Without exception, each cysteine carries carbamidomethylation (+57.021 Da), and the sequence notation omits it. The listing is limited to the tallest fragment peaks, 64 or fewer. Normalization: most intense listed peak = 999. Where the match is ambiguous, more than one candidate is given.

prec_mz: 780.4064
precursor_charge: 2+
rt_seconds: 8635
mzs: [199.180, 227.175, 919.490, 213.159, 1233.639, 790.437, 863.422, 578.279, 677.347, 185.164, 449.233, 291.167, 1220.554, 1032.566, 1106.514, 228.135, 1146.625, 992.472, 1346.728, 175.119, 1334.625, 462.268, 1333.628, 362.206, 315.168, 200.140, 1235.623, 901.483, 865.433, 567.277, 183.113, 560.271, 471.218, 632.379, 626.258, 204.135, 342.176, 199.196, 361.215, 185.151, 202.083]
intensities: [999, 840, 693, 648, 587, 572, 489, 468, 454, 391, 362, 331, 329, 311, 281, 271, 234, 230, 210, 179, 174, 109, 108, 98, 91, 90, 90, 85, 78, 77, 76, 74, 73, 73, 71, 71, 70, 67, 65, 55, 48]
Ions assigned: 204.135 (y2); 291.167 (y3); 362.206 (y4); 449.233 (y5); 578.279 (y6); 677.347 (y7); 863.422 (y8); 992.472 (y9); 1106.514 (y10); 1220.554 (y11); 1333.628 (y12); 227.175 (b2); 560.271 (y6-H2O); 199.180 (a2); 200.140 (IN-CO internal); 228.135 (IN internal); 342.176 (INN internal); 471.218 (INNE internal); 1334.625 (y12 isotope)
Candidate peptides:
* LLINNEWVESASGK: 0.99
PTMs: none
Calculated mass: 1558.7991 Da
Measured neutral mass: 1558.798 Da

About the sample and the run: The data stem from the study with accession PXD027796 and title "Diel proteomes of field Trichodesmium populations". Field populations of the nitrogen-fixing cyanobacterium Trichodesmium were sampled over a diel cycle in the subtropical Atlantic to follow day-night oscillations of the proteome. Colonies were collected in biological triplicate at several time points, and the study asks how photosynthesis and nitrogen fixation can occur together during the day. Conditions of this sample: organism: Trichodesmium; material: colonies of mixed morphology; setting: open ocean surface, subtropical Atlantic; extract: SDS protein extract, tryptic digest. Digestion protease: trypsin. For these measurements the instrument was Q Exactive HF.